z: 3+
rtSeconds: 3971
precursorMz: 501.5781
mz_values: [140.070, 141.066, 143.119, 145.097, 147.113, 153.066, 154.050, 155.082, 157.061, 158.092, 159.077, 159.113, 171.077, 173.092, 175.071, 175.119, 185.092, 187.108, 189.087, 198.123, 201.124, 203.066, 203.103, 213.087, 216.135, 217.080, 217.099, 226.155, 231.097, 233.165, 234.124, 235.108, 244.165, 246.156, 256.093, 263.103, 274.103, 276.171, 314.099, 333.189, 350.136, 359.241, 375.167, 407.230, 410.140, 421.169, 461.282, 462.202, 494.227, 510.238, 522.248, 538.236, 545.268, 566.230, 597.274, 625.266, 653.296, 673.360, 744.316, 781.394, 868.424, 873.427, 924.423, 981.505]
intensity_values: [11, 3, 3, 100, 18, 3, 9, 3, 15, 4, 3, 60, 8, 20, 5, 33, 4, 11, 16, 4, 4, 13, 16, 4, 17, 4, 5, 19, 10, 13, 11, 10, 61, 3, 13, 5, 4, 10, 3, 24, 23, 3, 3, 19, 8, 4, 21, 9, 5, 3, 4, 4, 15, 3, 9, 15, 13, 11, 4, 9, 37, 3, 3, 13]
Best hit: TASDFISKMDYPK
Estimated probability: 99%
Next best: n/a
Matched intensity: 46%; Backbone bonds with an ion: 8 of 12; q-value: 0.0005; Source protein: Gelsolin (GSN, Q28372); Protein positions: 310-322; Stretches of unproven order: T1-A2, S3-F5, M9-D10
Annotated peaks:
145.097: a2
147.113: y1
155.082: b2-18
173.092: b2
226.155: y2-18
244.165: y2
256.093: internal-ASD-18
274.103: internal-ASD
350.136: internal-SDF
375.167: internal-KMD
407.230: y3
410.140: internal-MDY
421.169: internal-ASDF
462.202: internal-SKMD
538.236: internal-KMDY
653.296: y5
781.394: y6
868.424: y7
981.505: y8

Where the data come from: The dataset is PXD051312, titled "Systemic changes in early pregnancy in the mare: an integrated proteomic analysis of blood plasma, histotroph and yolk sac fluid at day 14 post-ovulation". Sample organism: Equus caballus. The peptides result from digestion with trypsin. Frag. method: HCD.